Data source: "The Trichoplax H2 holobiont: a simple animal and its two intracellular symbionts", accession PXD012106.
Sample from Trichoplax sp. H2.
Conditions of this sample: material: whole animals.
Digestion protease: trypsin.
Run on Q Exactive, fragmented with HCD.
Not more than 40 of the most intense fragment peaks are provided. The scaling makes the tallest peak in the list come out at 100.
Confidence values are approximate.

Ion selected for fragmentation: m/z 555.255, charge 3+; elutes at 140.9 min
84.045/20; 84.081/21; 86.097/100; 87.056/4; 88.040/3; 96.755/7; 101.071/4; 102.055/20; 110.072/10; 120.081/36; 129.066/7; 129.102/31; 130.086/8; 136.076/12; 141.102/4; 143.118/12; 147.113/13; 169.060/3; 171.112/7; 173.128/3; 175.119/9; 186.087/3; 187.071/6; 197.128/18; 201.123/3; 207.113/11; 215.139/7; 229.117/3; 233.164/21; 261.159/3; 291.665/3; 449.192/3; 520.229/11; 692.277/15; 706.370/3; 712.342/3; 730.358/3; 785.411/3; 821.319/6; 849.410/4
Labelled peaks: 175.119 = y1+, 449.192 = y3+, 520.229 = y4+, 692.277 = y6+, 821.319 = y7+, 730.358 = b7+, 712.342 = b7-H2O+, 101.071 = a1+, 84.045 = imm(E-H2O), 86.097 = imm(L/I), 87.056 = imm(N), 88.040 = imm(D), 102.055 = imm(E)
Best match: QLLTGC(cam)GIEGDAC(cam)NR
Confidence: 90%
Modified residues: carbamidomethylation on C6 and carbamidomethylation on C13
Cleavages seen: 6 of 14
Order taken from the database: Q1-G7, G10-D11, C13-N14